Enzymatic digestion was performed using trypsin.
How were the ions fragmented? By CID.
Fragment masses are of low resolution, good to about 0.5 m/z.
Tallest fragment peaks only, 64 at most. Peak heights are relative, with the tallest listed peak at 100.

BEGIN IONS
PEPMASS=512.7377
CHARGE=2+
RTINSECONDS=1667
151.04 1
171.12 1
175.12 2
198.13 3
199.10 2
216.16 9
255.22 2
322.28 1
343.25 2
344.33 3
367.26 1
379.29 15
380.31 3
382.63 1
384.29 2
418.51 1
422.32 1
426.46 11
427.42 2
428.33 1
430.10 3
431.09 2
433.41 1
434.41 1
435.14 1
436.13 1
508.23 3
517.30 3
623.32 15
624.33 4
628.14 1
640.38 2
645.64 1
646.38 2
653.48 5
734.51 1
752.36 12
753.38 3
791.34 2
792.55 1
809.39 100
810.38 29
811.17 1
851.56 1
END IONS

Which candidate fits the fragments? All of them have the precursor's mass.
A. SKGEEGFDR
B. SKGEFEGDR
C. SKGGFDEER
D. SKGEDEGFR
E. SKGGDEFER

Choice D, SKGEDEGFR. The counts of b and y ions that match are 5 for A, 5 for B, 5 for C, 10 for D and 4 for E.

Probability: 99%
Peak annotations: 379.29 [y3], 508.23 [y4], 623.32 [y5], 752.36 [y6], 809.39 [y7], 216.16 [b2], 517.30 [b5], 198.13 [b2-H2O], 380.31 [y3 isotope], 624.33 [y5 isotope], 753.38 [y6 isotope], 810.38 [y7 isotope]